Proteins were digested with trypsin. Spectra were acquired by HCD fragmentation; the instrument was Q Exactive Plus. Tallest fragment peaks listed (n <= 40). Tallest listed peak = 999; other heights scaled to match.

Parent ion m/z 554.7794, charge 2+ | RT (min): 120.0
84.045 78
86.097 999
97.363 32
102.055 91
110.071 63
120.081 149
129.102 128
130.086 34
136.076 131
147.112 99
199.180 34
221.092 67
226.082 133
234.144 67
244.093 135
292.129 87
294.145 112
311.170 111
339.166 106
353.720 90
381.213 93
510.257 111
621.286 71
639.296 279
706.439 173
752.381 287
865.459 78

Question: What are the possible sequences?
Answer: ENILEEFSK
Certainty: secure, 99%

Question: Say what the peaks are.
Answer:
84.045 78 immonium E-H2O
86.097 999 immonium L/I
97.363 32 ?
102.055 91 a1
110.071 63 ?
120.081 149 immonium F
129.102 128 y1-H2O
130.086 34 y1-NH3
136.076 131 ?
147.112 99 y1
199.180 34 ?
221.092 67 ?
226.082 133 b2-H2O
234.144 67 y2
244.093 135 b2
292.129 87 ?
294.145 112 ?
311.170 111 ?
339.166 106 b3-H2O
353.720 90 ?
381.213 93 y3
510.257 111 y4
621.286 71 y5-H2O
639.296 279 y5
706.439 173 ?
752.381 287 y6
865.459 78 y7

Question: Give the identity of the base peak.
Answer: m/z 86.097 is identified as immonium L/I, representing the immonium ion of leucine or isoleucine.

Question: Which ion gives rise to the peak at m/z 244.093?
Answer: Assignment for m/z 244.093: b2, i.e. the first 2 residues (EN), charge 1+.

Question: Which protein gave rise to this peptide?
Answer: Heterogeneous nuclear ribonucleoprotein R (HNRNPR, O43390), residues 260 to 268.

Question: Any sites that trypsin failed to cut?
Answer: No, none.